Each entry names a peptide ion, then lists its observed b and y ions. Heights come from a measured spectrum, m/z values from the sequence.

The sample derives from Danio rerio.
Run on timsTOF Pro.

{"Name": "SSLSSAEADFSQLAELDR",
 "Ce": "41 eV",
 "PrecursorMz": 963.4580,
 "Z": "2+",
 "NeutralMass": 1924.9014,
 "mass": [288.155,290.146,375.187,403.230,462.219,532.273,533.257,603.310,662.299,716.394,733.336,844.452,848.363,931.484,995.432,1078.553,1082.464,1193.580,1264.617,1323.606,1393.659,1464.697,1551.729],
 "I": [41,31,28,11,4,80,42,100,13,11,8,17,7,29,15,4,8,11,4,15,9,10,15],
 "annotation": ["b3","y2","b4","y3","b5","y4","b6","y5","b7","y6","b8","y7","b9","y8","b10","y9","b11","y10","y11","b13","y12","y13","y14"]}

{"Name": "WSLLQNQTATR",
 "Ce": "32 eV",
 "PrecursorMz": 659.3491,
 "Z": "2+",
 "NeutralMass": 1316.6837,
 "mass": [274.119,276.167,347.204,387.203,448.251,500.287,576.310,628.345,690.353,742.388,818.411,870.447,931.496,971.495,1042.532,1044.580,1131.612],
 "I": [100,47,25,35,45,38,84,28,51,8,63,8,21,10,9,8,16],
 "annotation": ["b2","y2","y3","b3","y4","b4","y5","b5","y6","b6","y7","b7","y8","b8","b9","y9","y10"]}

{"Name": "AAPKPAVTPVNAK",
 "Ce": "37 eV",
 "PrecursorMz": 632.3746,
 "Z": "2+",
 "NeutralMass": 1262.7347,
 "mass": [218.150,240.134,332.193,368.229,431.261,465.282,528.314,536.319,629.362,635.388,728.430,736.435,799.467,833.488,896.520,932.556,1024.615,1121.668],
 "I": [13,3,62,17,13,17,100,11,26,15,15,7,18,4,41,7,9,3],
 "annotation": ["y2","b3","y3","b4","y4","b5","y5","b6","y6","b7","y7","b8","y8","b9","y9","b10","y10","y11"]}

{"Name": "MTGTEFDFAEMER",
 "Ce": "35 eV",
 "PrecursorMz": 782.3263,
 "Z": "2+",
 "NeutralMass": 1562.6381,
 "mass": [233.095,290.117,304.162,391.165,435.202,520.207,564.245,635.282,667.276,782.303,782.350,897.377,929.371,1000.408,1044.446,1173.488,1274.536,1331.557,1432.605],
 "I": [20,25,31,42,65,28,34,66,22,33,33,100,13,16,72,33,6,18,4],
 "annotation": ["b2","b3","y2","b4","y3","b5","y4","y5","b6","b7","y6","y7","b8","b9","y8","y9","y10","y11","y12"]}